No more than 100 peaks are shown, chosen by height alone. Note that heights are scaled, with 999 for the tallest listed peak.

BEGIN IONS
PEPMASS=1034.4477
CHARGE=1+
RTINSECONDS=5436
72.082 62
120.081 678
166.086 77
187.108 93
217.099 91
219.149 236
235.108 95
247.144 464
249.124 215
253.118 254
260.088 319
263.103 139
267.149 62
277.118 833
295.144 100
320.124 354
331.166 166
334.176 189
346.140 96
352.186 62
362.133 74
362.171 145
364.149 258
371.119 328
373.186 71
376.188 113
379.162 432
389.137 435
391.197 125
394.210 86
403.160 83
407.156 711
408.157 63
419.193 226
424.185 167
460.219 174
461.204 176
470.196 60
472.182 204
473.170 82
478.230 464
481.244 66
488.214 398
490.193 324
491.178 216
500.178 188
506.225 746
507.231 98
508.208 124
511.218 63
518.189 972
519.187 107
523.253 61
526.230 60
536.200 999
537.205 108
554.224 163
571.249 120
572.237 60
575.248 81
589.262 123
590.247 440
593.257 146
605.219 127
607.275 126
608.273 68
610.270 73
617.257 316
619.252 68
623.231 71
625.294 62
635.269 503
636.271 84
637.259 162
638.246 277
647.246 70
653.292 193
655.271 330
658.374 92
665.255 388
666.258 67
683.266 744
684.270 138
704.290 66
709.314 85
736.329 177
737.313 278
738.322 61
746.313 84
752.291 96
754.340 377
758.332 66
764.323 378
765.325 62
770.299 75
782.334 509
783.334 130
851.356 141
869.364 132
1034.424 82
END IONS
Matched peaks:
- y1, 166.09
- y2, 253.12
- y3, 352.19
- y7, 758.33
- b2, 277.12
- b3, 364.15
- b5, 536.20
- b6, 683.27
- b7, 782.33
- b8, 869.36
- y2-H2O, 235.11
- y3-H2O, 334.18
- y4-H2O, 481.24
- y6-H2O, 653.29
- b4-H2O, 403.16
- b5-H2O, 518.19
- b6-H2O, 665.26
- b7-H2O, 764.32
- b8-H2O, 851.36
- a2, 249.12
- a6, 655.27
- a7, 754.34
- SGD internal, 260.09
- GDF internal, 320.12
- DFV internal, 362.17
- SGDF internal, 407.16
- GDFV internal, 419.19
- immonium V, 72.08
- immonium F, 120.08
- SGDF internal 13C, 408.16
- b5-H2O 13C, 519.19
- b5 13C, 537.21
- b6-H2O 13C, 666.26
- b6 13C, 684.27
- b7-H2O 13C, 765.33
- b7 13C, 783.33
Best match: FESGDFVSF [99%]
PTMs: none
Chemical formula: C49H63N9O16
Calculated mass: 1033.4393 Da
Species: Homo sapiens
Observed mass: 1033.440 Da

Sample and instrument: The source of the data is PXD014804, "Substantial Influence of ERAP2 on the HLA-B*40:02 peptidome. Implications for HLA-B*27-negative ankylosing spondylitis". Sample species: Homo sapiens. Note that the peptides were measured with no protease digestion. MS instrument: Q Exactive | fragmentation: HCD.